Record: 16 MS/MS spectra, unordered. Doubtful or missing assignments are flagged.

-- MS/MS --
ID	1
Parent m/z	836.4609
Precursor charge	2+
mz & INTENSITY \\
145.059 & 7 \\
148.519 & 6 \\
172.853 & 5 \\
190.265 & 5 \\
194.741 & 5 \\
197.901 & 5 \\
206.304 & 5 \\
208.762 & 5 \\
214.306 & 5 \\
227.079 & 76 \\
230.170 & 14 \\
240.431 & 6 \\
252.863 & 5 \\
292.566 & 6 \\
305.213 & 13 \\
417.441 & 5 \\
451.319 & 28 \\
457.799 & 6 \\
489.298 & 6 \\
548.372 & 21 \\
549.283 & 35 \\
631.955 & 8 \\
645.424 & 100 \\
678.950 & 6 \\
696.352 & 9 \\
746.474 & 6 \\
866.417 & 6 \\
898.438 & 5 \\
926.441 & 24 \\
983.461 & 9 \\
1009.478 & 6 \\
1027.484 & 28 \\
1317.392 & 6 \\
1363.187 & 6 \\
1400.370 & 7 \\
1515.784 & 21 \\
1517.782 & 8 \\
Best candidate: (tmtpro)-EDFTETPPK(tmtpro), probability 0.95
Elemental formula: C63[13C]14H120N12[15N]4O24
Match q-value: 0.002
Order not fixed by the main ion series: E1-D2, T4-E5
Annotation: tag ion = 305.213, y1+ = 451.319, y2+ = 548.372, b2+ = 549.283, y3+ = 645.424, b3+ = 696.352, y4+ = 746.474, b5+ = 926.441, b6-H2O+ = 1009.478, b6+ = 1027.484

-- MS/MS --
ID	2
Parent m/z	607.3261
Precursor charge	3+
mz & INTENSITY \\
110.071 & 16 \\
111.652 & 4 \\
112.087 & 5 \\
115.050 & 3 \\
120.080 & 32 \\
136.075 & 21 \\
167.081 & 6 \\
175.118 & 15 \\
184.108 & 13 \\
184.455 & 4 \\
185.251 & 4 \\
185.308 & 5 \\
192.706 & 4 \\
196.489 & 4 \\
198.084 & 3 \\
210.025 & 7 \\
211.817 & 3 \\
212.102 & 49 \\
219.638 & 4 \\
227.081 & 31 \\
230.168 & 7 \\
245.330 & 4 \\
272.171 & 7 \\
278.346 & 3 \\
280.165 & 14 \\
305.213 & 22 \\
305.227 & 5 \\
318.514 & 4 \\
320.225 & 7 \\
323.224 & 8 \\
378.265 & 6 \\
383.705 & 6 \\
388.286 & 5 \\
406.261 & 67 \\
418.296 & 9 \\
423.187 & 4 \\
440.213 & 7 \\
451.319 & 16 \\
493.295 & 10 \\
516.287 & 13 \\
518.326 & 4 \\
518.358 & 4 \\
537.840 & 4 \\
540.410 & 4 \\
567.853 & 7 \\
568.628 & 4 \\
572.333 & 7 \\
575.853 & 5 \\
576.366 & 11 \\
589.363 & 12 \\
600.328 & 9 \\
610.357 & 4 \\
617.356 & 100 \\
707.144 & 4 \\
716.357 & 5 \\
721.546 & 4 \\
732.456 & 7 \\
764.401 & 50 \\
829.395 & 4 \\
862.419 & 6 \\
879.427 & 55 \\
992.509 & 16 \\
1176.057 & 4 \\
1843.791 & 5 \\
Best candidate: (tmtpro)-TPNPNIDFTGGNLR, probability 0.95
Elemental formula: C73[13C]7H127N21[15N]2O25
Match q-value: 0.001
Order not fixed by the main ion series: P2-N3, P4-N5, F8-T9, G10-L13
Annotation: imm R-NH3 = 112.087, int GG = 115.050, imm F = 120.080, y1+ = 175.118, int PN-CO = 184.108, int PN = 212.102, tag ion = 305.213, a1+ = 378.265, b1+ = 406.261, y8++ = 440.213, y5+ = 516.287, a3+ = 589.363, b3-NH3+ = 600.328, b3+ = 617.356, y7+ = 764.401, y8+ = 879.427, y9+ = 992.509

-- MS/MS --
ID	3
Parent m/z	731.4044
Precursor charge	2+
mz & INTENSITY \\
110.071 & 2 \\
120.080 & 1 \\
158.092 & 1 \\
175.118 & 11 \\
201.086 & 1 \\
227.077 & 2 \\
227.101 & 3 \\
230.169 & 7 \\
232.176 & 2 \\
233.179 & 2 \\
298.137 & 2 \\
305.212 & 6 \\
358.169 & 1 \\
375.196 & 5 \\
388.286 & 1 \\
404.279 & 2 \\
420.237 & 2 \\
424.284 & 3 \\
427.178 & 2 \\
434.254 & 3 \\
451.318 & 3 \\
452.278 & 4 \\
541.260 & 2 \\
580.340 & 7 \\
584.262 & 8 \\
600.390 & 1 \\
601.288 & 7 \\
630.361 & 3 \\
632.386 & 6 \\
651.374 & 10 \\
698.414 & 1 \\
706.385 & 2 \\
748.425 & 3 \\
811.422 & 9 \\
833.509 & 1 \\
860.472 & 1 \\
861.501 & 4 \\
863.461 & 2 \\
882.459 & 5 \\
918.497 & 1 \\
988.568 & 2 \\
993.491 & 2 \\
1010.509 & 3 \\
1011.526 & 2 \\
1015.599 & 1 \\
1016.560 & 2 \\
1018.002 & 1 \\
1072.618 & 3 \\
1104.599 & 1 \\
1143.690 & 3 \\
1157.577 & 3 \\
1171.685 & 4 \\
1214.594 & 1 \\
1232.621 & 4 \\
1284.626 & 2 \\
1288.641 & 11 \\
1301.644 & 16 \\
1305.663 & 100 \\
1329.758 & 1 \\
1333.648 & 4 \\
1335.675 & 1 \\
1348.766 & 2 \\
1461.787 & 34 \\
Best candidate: (tmtpro)-FQAPIPEAER, probability 0.98
Elemental formula: C60[13C]7H105N15[15N]2O19
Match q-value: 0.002
Order not fixed by the main ion series: P6-E7, A8-E9
Annotation: imm F = 120.080, y1-NH3+ = 158.092, y1+ = 175.118, int PEA = 298.137, tag ion = 305.212, y3-NH3+ = 358.169, y3+ = 375.196, a1+ = 424.284, int PEAE = 427.178, b1+ = 452.278, b2+ = 580.340, y5-NH3+ = 584.262, y5+ = 601.288, b3+ = 651.374, b4+ = 748.425, y7+ = 811.422, a5+ = 833.509, b5+ = 861.501, y8+ = 882.459, y9-NH3+ = 993.491, y9+ = 1010.509, prec+ = 1461.787

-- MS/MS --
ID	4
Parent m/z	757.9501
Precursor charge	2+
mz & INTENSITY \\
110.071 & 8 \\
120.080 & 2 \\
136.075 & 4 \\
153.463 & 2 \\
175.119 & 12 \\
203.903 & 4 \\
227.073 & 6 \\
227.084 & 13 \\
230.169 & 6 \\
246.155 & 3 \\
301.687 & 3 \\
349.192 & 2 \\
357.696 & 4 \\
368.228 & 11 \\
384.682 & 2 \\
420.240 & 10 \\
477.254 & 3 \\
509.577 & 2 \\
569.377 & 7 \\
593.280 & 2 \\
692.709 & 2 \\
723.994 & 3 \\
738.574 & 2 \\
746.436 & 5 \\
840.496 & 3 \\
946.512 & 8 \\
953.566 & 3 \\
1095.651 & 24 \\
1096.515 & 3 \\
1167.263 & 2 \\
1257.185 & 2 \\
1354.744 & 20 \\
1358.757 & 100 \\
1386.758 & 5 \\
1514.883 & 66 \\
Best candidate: (tmtpro)-DAALAAELAPLR, probability 0.85
Elemental formula: C61[13C]7H116N16[15N]2O20
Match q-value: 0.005
Order not fixed by the main ion series: A6-E7, L8-L11
Annotation: y1+ = 175.119, y3-NH3+ = 368.228, b1+ = 420.240, y5+ = 569.377, b5+ = 746.436, y8+ = 840.496, b7+ = 946.512, y9+ = 953.566, y11+ = 1095.651, prec+ = 1514.883

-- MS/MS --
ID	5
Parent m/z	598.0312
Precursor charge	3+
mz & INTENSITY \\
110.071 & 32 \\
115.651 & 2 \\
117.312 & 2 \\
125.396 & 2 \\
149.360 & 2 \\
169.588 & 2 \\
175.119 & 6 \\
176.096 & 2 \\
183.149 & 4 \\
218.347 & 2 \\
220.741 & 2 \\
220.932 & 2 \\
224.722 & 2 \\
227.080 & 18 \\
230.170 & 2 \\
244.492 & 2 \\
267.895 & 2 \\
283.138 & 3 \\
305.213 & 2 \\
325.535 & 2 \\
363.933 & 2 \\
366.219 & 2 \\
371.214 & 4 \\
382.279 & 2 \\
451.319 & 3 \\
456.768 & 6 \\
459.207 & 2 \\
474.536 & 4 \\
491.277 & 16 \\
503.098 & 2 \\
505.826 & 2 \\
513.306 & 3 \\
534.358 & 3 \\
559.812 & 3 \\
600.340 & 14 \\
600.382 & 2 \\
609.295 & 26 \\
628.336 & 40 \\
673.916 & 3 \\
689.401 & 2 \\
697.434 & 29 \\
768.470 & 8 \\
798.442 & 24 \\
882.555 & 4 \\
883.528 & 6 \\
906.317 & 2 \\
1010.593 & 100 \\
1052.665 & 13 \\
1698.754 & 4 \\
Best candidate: (tmtpro)-GEHIGLLAPLVVNR, probability 0.98
Elemental formula: C75[13C]7H139N21[15N]2O21
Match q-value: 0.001
Order not fixed by the main ion series: G1-E2, L10-N13
Annotation: imm H = 110.071, y1+ = 175.119, tag ion = 305.213, b4++ = 371.214, b2+ = 491.277, a3+ = 600.340, y5+ = 600.382, b3+ = 628.336, y6+ = 697.434, y7+ = 768.470, b5+ = 798.442

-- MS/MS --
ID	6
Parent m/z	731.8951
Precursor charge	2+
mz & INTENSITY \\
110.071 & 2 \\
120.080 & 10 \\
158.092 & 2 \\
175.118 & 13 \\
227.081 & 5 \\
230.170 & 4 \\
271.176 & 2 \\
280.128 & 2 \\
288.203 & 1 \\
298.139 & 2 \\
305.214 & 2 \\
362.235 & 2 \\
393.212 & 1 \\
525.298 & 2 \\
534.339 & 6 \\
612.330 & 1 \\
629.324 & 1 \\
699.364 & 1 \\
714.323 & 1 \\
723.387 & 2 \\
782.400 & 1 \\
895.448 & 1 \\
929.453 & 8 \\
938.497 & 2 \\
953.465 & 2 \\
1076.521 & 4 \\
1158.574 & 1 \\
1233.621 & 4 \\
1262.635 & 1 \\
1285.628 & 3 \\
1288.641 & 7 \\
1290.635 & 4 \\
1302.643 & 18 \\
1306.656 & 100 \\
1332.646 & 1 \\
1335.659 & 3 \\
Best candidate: (tmtpro)-GYSSTEFVLR, probability 0.99
Elemental formula: C60[13C]7H104N14[15N]2O20
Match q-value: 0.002
Order not fixed by the main ion series: T5-E6
Annotation: imm F = 120.080, y1-NH3+ = 158.092, y1+ = 175.118, y2-NH3+ = 271.176, y2+ = 288.203, tag ion = 305.214, b1+ = 362.235, b2+ = 525.298, y4+ = 534.339, b3+ = 612.330, b4+ = 699.364, prec-NH3++ = 723.387, b5-H2O+ = 782.400, b6+ = 929.453, y8+ = 938.497, b7+ = 1076.521

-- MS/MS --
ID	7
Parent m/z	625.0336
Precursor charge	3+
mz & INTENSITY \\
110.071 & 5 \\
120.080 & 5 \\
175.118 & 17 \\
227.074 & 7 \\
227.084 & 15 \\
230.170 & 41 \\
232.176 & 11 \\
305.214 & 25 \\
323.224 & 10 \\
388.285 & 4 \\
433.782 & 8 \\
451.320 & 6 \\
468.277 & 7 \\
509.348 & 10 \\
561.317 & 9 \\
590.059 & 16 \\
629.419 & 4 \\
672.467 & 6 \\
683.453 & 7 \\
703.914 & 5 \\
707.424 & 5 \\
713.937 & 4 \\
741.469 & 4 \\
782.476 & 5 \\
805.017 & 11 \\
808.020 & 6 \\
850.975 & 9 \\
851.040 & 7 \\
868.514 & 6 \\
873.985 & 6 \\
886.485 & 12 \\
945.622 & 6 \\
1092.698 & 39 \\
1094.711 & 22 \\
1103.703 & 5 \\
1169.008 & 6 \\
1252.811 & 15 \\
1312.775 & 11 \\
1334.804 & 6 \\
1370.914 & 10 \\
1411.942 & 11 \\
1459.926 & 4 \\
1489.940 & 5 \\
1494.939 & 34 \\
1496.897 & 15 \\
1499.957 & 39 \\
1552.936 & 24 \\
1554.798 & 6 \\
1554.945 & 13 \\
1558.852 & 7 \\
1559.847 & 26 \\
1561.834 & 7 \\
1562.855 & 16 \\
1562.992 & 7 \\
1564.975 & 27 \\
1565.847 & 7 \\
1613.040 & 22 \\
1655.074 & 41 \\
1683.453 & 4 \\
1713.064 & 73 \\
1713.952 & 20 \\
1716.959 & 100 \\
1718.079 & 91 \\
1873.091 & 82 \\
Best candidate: (tmtpro)-YK(tmtpro)SPVELAAMR, probability 0.60
Annotation: y1+ = 175.118, tag ion = 305.214, b1+ = 468.277, y5+ = 561.317, y8+ = 886.485, b6+ = 1312.775, b8+ = 1496.897, prec+ = 1873.091

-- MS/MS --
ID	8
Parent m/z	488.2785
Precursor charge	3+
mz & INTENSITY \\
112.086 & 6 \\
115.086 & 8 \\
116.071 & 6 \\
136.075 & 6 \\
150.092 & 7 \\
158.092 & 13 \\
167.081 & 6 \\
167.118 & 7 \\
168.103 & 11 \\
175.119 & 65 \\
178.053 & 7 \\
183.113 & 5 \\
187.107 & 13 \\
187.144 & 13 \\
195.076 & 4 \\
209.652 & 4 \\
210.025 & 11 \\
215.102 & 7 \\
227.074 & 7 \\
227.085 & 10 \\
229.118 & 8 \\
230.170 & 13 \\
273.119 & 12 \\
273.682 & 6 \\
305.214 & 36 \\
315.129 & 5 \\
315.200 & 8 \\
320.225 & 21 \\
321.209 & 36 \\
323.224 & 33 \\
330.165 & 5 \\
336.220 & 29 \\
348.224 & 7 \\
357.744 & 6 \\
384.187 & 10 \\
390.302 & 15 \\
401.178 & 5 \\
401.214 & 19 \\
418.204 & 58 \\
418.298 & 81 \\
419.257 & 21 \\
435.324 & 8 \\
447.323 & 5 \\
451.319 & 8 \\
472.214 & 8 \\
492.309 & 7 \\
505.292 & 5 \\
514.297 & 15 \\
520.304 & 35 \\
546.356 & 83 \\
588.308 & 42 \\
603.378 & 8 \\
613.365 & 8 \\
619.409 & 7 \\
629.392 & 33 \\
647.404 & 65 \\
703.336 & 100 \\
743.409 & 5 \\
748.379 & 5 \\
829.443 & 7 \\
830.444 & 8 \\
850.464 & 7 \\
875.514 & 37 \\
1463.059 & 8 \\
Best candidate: (tmtpro)-LQTIDVAGADR, probability 0.98
Elemental formula: C56[13C]7H108N16[15N]2O21
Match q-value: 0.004
Order not fixed by the main ion series: V6-A7, G8-D10
Annotation: imm R-NH3 = 112.086, y1-NH3+ = 158.092, y1+ = 175.119, int DV-CO = 187.107, int DV = 215.102, int ID = 229.118, y2-NH3+ = 273.119, tag ion = 305.214, int AGAD = 315.129, int TID = 330.165, a1+ = 390.302, y4-NH3+ = 401.178, y4+ = 418.204, b1+ = 418.298, y5-NH3+ = 472.214, b2+ = 546.356, y6+ = 588.308, a3+ = 619.409, b3-H2O+ = 629.392, b3+ = 647.404, y7+ = 703.336, b5+ = 875.514

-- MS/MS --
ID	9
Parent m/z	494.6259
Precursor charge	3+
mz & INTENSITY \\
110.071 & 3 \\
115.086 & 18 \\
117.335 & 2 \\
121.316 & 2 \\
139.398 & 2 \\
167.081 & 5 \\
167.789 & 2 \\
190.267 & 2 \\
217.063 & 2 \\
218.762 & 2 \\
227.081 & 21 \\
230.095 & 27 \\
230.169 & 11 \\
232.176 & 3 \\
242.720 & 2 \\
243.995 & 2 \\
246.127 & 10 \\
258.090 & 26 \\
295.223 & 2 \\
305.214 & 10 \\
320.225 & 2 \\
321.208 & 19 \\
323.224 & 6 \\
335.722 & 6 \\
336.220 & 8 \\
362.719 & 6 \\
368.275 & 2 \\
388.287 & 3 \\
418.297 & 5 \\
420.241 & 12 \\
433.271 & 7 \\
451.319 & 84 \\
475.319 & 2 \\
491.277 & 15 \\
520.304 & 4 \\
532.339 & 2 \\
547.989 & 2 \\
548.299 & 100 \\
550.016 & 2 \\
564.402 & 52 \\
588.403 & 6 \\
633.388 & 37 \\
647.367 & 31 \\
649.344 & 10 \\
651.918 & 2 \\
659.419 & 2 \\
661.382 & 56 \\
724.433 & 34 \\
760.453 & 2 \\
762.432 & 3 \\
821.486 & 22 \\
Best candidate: (tmtpro)-DAGLPC(cam)LK(tmtpro), probability 0.98
Elemental formula: C53[13C]14H114N12[15N]4O18S
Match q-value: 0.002
Order not fixed by the main ion series: none
Annotation: int PC(cam)-CO = 230.095, int PC(cam) = 258.090, tag ion = 305.214, y3++ = 362.719, b1+ = 420.241, y1+ = 451.319, b2+ = 491.277, a3+ = 520.304, b3+ = 548.299, y2+ = 564.402, a4+ = 633.388, b4+ = 661.382, y3+ = 724.433, y4+ = 821.486

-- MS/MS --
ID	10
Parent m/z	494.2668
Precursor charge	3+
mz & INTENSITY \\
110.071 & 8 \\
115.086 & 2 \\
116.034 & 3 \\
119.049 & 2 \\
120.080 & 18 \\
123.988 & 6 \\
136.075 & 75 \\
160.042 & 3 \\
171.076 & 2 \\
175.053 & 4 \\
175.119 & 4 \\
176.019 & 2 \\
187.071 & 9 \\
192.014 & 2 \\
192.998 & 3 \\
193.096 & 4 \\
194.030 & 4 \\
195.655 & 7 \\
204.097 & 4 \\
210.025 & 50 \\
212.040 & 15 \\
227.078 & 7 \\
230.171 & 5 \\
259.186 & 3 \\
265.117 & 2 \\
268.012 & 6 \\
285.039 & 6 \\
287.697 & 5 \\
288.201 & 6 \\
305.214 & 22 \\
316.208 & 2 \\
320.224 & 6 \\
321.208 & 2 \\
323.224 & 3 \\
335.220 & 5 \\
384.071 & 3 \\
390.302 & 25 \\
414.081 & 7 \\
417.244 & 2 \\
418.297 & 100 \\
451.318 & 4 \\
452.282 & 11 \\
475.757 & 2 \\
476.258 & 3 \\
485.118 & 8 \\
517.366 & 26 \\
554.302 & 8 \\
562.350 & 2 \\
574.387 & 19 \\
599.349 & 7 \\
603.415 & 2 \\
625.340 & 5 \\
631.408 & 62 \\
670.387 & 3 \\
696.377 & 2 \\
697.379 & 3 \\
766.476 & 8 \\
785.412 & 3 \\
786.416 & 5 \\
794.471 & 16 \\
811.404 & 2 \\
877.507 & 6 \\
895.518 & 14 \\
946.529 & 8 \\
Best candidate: (tmtpro)-FFADAAHELR, probability 0.90
Elemental formula: C62[13C]7H102N16[15N]2O18
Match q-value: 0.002
Order not fixed by the main ion series: none
Annotation: imm H = 110.071, imm F = 120.080, y1+ = 175.119, y2+ = 288.201, tag ion = 305.214, y3+ = 417.244, b1+ = 452.282, y4+ = 554.302, b2+ = 599.349, y5+ = 625.340, b3+ = 670.387, y6+ = 696.377, b4+ = 785.412, y7+ = 811.404

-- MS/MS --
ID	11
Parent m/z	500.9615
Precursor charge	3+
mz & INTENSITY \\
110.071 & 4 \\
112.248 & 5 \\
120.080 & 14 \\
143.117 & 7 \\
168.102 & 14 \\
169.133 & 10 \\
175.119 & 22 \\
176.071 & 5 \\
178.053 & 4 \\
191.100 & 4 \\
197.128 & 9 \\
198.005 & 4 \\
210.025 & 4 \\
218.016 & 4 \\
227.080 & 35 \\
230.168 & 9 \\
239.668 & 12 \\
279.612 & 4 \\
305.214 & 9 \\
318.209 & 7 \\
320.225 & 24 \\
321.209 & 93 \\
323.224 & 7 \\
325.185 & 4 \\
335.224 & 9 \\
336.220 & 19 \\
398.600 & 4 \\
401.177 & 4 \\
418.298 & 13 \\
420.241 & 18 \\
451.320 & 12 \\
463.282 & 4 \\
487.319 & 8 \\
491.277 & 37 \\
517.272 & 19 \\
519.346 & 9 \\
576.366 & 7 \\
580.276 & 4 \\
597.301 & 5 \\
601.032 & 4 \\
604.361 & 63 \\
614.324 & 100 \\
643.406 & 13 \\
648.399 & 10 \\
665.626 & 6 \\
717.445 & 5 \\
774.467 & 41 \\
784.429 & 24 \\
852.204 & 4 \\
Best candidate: (tmtpro)-DALLGLPVQDR, probability 0.99
Elemental formula: C60[13C]7H114N16[15N]2O20
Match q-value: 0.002
Order not fixed by the main ion series: V8-D10
Annotation: int PV-CO = 169.133, y1+ = 175.119, int PV = 197.128, tag ion = 305.214, int PVQ = 325.185, y3-NH3+ = 401.177, b1+ = 420.241, a2+ = 463.282, b2+ = 491.277, y4+ = 517.272, a3+ = 576.366, y5-NH3+ = 597.301, b3+ = 604.361, y5+ = 614.324, b4+ = 717.445, b5+ = 774.467, y7+ = 784.429

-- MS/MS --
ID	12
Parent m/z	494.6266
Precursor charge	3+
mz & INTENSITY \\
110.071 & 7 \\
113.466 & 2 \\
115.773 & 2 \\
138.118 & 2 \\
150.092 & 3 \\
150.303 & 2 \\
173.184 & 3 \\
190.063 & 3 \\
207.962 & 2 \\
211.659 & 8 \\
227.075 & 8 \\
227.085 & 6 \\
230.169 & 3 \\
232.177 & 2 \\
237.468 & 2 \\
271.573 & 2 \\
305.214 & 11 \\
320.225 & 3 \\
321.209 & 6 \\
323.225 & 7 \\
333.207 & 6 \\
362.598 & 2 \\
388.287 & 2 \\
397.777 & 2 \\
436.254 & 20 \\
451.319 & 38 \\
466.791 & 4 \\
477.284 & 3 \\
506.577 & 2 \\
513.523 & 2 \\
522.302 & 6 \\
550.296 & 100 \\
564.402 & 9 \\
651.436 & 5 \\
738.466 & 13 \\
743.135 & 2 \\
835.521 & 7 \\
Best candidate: (tmtpro)-MNPPSSIK(tmtpro), probability 0.99
Elemental formula: C53[13C]14H114N12[15N]4O18S
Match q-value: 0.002
Order not fixed by the main ion series: none
Annotation: tag ion = 305.214, b1+ = 436.254, y1+ = 451.319, y6++ = 466.791, a2+ = 522.302, b2+ = 550.296, y2+ = 564.402, y3+ = 651.436, y4+ = 738.466, y5+ = 835.521

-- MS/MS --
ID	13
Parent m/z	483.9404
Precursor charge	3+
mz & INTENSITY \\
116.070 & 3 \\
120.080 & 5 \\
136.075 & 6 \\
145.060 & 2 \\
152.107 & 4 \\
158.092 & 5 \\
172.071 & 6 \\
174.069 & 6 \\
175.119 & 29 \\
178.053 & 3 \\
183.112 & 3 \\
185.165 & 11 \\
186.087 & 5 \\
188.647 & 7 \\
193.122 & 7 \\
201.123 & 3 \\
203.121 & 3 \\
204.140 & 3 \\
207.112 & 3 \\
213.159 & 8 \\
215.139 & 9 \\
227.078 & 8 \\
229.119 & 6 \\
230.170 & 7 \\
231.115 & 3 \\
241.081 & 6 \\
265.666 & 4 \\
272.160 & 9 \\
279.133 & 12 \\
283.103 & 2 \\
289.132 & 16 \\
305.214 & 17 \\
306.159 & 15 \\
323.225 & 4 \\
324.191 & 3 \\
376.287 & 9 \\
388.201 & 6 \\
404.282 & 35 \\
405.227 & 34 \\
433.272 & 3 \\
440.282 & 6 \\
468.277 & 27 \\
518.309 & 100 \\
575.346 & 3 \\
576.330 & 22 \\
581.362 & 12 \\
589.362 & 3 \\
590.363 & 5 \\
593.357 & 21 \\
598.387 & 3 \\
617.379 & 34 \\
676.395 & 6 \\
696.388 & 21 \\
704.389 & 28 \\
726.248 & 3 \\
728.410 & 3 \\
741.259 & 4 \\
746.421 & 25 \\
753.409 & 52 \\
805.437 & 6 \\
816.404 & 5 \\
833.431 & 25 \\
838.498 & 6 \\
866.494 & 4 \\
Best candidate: (tmtpro)-VDGQEVLVMR, probability 0.99
Elemental formula: C56[13C]7H109N15[15N]2O19S
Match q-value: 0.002
Order not fixed by the main ion series: D2-G3
Annotation: y1-NH3+ = 158.092, y1+ = 175.119, int VL-CO = 185.165, int GQ = 186.087, int EV-CO = 201.123, int VM-CO = 203.121, int VL = 213.159, int EV = 229.119, int VM = 231.115, y2-NH3+ = 289.132, tag ion = 305.214, y2+ = 306.159, a1+ = 376.287, y3-NH3+ = 388.201, b1+ = 404.282, y3+ = 405.227, y4+ = 518.309, b3+ = 576.330, y5+ = 617.379, a4+ = 676.395, b4+ = 704.389, y6-H2O+ = 728.410, y6+ = 746.421, a5+ = 805.437, b5-NH3+ = 816.404, b5+ = 833.431

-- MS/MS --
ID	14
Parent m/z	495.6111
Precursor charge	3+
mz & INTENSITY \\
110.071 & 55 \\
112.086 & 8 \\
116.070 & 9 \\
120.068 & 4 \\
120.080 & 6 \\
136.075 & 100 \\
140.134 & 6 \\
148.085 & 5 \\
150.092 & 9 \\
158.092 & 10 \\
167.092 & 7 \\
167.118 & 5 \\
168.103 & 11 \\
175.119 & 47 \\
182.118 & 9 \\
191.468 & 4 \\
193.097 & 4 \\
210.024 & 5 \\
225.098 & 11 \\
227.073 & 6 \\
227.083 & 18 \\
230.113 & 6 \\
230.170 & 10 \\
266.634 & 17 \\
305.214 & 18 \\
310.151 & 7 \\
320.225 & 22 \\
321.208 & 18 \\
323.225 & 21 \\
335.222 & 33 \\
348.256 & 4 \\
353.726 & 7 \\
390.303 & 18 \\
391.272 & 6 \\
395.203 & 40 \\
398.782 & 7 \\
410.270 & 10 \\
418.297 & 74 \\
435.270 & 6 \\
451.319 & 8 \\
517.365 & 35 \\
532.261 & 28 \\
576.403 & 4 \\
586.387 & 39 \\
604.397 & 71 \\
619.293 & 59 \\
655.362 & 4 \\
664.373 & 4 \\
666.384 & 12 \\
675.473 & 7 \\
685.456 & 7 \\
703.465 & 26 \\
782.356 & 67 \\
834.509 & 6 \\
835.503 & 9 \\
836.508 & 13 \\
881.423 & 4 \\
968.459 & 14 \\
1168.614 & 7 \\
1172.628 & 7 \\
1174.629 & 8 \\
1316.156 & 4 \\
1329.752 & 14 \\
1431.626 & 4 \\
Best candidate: (tmtpro)-LVSVYSHGYR, probability 0.99
Elemental formula: C62[13C]7H106N16[15N]2O18
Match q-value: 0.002
Order not fixed by the main ion series: G8-Y9
Annotation: imm H = 110.071, imm R-NH3 = 112.086, imm Y = 136.075, y1-NH3+ = 158.092, y1+ = 175.119, int SH = 225.098, y4++ = 266.634, tag ion = 305.214, y5++ = 310.151, a1+ = 390.303, y3+ = 395.203, b1+ = 418.297, b2+ = 517.365, y4+ = 532.261, a3+ = 576.403, b3-H2O+ = 586.387, b3+ = 604.397, y5+ = 619.293, a4+ = 675.473, b4-H2O+ = 685.456, b4+ = 703.465, y6+ = 782.356, y7+ = 881.423, y8+ = 968.459

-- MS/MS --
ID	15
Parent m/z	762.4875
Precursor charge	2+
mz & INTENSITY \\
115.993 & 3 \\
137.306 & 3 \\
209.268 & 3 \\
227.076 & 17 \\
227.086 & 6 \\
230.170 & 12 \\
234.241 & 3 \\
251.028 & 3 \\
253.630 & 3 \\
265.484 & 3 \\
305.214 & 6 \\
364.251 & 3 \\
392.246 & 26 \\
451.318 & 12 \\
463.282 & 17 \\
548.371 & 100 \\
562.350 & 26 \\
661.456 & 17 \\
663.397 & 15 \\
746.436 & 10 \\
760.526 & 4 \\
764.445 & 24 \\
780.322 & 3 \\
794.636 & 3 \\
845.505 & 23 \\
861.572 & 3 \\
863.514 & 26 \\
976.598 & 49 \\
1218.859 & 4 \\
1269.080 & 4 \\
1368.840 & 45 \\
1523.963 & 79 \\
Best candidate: (tmtpro)-SAVTTVLPK(tmtpro), probability 0.99
Elemental formula: C57[13C]14H124N12[15N]4O19
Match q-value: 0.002
Order not fixed by the main ion series: none
Annotation: tag ion = 305.214, a1+ = 364.251, b1+ = 392.246, y1+ = 451.318, b2+ = 463.282, y2+ = 548.371, b3+ = 562.350, y3+ = 661.456, b4+ = 663.397, b5-H2O+ = 746.436, y4+ = 760.526, b5+ = 764.445, b6-H2O+ = 845.505, y5+ = 861.572, b6+ = 863.514, b7+ = 976.598, prec+ = 1523.963

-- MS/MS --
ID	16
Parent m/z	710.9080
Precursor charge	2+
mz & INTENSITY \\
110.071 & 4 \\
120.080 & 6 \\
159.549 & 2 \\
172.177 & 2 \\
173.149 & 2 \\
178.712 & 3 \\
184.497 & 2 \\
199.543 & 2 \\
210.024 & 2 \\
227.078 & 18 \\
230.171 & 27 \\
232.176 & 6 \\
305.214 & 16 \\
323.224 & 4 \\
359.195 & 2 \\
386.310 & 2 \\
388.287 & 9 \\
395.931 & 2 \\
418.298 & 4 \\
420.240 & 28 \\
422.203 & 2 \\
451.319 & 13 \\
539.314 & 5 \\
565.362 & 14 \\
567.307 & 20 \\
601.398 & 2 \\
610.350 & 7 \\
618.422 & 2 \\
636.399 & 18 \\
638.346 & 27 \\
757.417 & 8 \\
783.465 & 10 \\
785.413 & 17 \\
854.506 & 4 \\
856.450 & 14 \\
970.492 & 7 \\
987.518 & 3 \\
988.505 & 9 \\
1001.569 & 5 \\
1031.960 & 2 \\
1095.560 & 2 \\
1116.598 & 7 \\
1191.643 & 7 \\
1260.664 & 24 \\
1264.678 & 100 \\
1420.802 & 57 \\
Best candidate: (tmtpro)-DFAFANK(tmtpro), probability 0.95
Elemental formula: C54[13C]14H103N11[15N]4O17
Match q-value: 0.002
Order not fixed by the main ion series: none
Annotation: imm F = 120.080, tag ion = 305.214, b1+ = 420.240, y1+ = 451.319, a2+ = 539.314, y2+ = 565.362, b2+ = 567.307, a3+ = 610.350, y3+ = 636.399, b3+ = 638.346, a4+ = 757.417, y4+ = 783.465, b4+ = 785.413, y5+ = 854.506, b5+ = 856.450, b6+ = 970.492, y6+ = 1001.569, prec+ = 1420.802

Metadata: The digest was prepared with trypsin. Instrument for these spectra: Orbitrap Exploris 480. Where isotope peaks gave a fragment's charge, it was converted to its singly charged m/z.